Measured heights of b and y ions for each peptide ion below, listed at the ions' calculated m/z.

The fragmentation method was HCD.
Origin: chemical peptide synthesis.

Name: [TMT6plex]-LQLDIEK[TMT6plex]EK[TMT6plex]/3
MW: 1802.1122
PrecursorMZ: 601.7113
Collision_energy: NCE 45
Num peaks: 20
343.254 79 b1
376.276 57 y1
431.792 15 y3++
471.313 73 b2
496.313 7 y4++
505.318 37 y2
552.855 29 y5++
584.397 18 b3
610.369 6 y6++
649.908 3 b7++
666.911 6 y7++
699.424 100 b4
714.429 3 b8++
730.940 6 y8++
812.508 15 b5
941.551 19 b6
991.619 7 y4
1104.703 5 y5
1219.730 6 y6
1332.814 4 y7

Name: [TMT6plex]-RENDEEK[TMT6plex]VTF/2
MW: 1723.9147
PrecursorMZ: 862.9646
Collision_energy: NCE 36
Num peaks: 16
166.086 4 y1
386.271 15 b1
515.314 11 b2
629.357 11 b3
680.367 43 b7++
723.460 17 y4
729.901 42 b8++
744.384 100 b4
780.425 20 b9++
852.503 17 y5
873.426 20 b5
981.545 44 y6
1002.469 30 b6
1210.615 9 y8
1339.658 13 y9
1359.727 6 b7

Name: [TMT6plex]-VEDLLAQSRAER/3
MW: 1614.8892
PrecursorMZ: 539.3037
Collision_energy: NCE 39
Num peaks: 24
175.119 46 y1
304.162 3 y2
309.670 4 y5++
329.239 10 b1
373.699 3 y6++
375.199 10 y3
409.217 6 y7++
458.281 9 b2
465.759 4 y8++
522.301 78 y9++
573.308 100 b3
579.815 13 y10++
618.332 3 y5
621.356 6 b9++
644.336 15 y11++
656.875 3 b10++
686.392 67 b4
721.396 27 b11++
746.390 2 y6
799.476 20 b5
817.427 5 y7
870.513 8 b6
930.512 2 y8
1287.665 1 y11

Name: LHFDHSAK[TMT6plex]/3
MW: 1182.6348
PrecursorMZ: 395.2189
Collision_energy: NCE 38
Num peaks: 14
224.160 5 y2++
251.150 48 b2
325.656 8 b5++
336.206 20 y4++
376.276 87 y1
393.719 5 y5++
398.219 4 b3
447.313 100 y2
467.253 7 y6++
513.246 8 b4
534.345 100 y3
535.783 4 y7++
671.404 9 y4
786.431 6 y5

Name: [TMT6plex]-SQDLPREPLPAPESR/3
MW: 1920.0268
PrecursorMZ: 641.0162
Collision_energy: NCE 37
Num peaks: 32
175.119 20 y1
244.627 2 y4++
262.151 67 y2
317.202 6 b1
328.672 5 y6++
445.261 6 b2
463.766 19 b6++
488.246 12 y4
528.288 14 b7++
559.283 7 y5
560.288 100 b3
576.312 5 y10++
576.814 6 b8++
624.838 13 y11++
633.356 21 b9++
656.336 44 y6
673.372 37 b4
681.380 100 y12++
681.883 68 b10++
717.401 35 b11++
738.894 2 y13++
765.927 3 b12++
769.420 5 y7
770.425 2 b5
802.923 4 y14++
830.449 35 b13++
866.473 45 y8
873.965 9 b14++
995.516 12 y9
1248.670 2 y11
1265.705 4 b9
1433.795 2 b11

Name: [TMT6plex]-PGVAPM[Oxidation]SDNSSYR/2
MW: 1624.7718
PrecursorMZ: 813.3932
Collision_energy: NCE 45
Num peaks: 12
175.119 61 y1
327.223 2 b1
338.182 16 y2
384.244 86 b2
425.214 20 y3
483.313 91 b3
512.246 12 y4
554.350 88 b4
626.289 100 y5
651.403 4 b5
741.316 21 y6
828.348 11 y7

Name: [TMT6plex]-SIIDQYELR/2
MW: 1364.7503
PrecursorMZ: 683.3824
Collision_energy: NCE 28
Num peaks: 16
175.119 36 y1
288.203 89 y2
317.202 15 b1
417.246 2 y3
430.286 15 b2
543.370 14 b3
580.309 3 y4
658.397 100 b4
708.367 91 y5
786.456 17 b5
823.394 7 y6
936.479 7 y7
949.519 8 b6
1049.563 6 y8
1078.562 41 b7
1191.646 8 b8

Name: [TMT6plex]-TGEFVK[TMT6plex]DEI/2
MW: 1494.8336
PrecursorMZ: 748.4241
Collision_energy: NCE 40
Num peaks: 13
331.218 31 b1
388.239 14 b2
517.282 82 b3
560.842 18 b6++
618.355 100 b7++
664.350 79 b4
682.877 21 b8++
733.429 45 y4
763.419 42 b5
832.498 20 y5
979.566 16 y6
1108.609 5 y7
1165.630 17 y8

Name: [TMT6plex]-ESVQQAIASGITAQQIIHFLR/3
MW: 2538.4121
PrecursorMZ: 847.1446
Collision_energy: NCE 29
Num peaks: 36
175.119 14 y1
288.203 11 y2
435.271 21 y3
446.245 4 b2
527.811 4 y8++
545.313 25 b3
563.330 11 y9++
572.330 50 y4
613.854 21 y10++
670.396 7 y11++
673.372 29 b4
685.414 39 y5
698.907 14 y12++
742.423 14 y13++
777.941 7 y14++
798.498 21 y6
801.430 32 b5
872.468 100 b6
926.557 36 y7
985.552 50 b7
1053.081 11 b18++
1054.616 43 y8
1056.589 36 b8
1125.653 46 y9
1143.621 14 b9
1183.157 7 b20++
1200.642 29 b10
1226.700 79 y10
1313.726 18 b11
1339.784 14 y11
1396.806 36 y12
1414.774 7 b12
1483.838 39 y13
1485.811 7 b13
1554.875 43 y14
1667.959 7 y15

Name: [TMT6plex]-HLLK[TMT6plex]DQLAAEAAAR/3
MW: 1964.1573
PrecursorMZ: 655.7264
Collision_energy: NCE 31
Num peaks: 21
175.119 36 y1
367.229 27 b1
388.230 27 y4
475.831 18 b4++
480.313 9 b2
533.345 100 b5++
597.374 27 b6++
653.916 27 b7++
659.347 18 y7
686.891 18 y11++
689.435 18 b8++
724.953 18 b9++
743.433 36 y12++
772.431 9 y8
789.474 45 b10++
799.975 45 y13++
824.993 18 b11++
860.512 27 b12++
896.030 18 b13++
900.490 45 y9
1015.517 9 y10

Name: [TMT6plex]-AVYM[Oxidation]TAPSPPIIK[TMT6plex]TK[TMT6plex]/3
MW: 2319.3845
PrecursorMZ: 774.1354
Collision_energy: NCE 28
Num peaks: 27
301.207 14 b1
376.276 15 y1
400.276 22 b2
417.794 3 y3++
474.336 9 y4++
477.323 9 y2
563.339 13 b3
579.405 2 y6++
627.931 100 y7++
671.447 3 y8++
710.374 8 b4
719.974 72 y9++
755.492 19 y10++
806.016 12 y11++
811.422 9 b5
834.581 9 y3
879.534 5 y12++
882.459 24 b6
922.541 5 b13++
947.665 5 y4
961.065 8 y13++
1010.599 2 y14++
1066.544 9 b8
1157.802 8 y6
1254.855 8 y7
1341.887 3 y8
1438.940 6 y9